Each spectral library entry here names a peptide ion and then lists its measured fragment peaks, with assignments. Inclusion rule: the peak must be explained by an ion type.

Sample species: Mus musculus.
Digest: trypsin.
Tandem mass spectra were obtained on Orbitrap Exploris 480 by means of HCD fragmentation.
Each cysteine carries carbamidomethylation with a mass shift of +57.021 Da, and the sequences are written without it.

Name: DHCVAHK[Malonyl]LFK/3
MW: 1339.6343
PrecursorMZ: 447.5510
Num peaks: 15
110.071 100 H immonium
120.081 53 F immonium
129.102 70 y1-18
130.086 41 y1-17
147.113 38 y1
225.098 26 a2
253.093 59 b2
294.181 29 y2
308.172 18 int. VAH
407.268 11 y3
413.122 21 b3
468.202 10 int. HCVA
512.191 19 b4
583.229 28 b5
720.291 17 b6
Confidence: firm